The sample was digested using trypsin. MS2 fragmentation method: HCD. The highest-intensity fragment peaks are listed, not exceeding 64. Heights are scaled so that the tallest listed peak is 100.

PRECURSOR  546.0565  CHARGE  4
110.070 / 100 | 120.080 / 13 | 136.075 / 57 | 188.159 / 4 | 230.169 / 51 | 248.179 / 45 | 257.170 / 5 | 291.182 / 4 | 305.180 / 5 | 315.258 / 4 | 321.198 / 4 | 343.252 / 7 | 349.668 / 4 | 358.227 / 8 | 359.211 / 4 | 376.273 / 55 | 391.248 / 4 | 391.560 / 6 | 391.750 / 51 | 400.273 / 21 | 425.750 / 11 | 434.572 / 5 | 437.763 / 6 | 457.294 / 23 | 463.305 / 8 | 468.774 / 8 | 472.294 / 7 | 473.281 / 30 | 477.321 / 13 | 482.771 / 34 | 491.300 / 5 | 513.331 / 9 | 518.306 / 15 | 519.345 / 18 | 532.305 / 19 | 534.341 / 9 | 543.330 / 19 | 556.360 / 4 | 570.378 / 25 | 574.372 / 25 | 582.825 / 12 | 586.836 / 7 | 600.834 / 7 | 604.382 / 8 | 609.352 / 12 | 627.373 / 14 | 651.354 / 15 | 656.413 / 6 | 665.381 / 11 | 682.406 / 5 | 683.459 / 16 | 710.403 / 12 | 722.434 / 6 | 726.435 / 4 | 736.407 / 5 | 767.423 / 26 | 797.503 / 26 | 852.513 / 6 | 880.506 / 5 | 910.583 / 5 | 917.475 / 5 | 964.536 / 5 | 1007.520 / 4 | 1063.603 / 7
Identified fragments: 376.273 -> y1 | 477.321 -> y2 | 574.372 -> y3 | 359.211 -> b1 | 472.294 -> b2 | 609.352 -> b3 | 305.180 -> b3²⁺ | 722.434 -> b4 | 425.750 -> b5²⁺ | 964.536 -> b6 | 482.771 -> b6²⁺ | 1063.603 -> b7 | 532.305 -> b7²⁺ | 600.834 -> b8²⁺ | 556.360 -> y3-H2O | 110.070 -> Imm-H | 136.075 -> Imm-Y | 230.169 -> intact tag
Possible sequences:
- (+229.16)-ELHIQNVHMYLPTK(+229.16): 0.99
Mods: a TMT 6/10/11-plex tag on the N-terminus and a TMT 6/10/11-plex tag on K14; Elemental formula: C94[13C]8H163N23[15N]2O25S; Theoretical neutral mass: 2180.2182 Da; Error: -9.7 ppm; Explained intensity: 43%; Bonds covered: 11 of 13; Precursor neutral mass: 2180.197 Da; Stretches of unproven order: M9-L11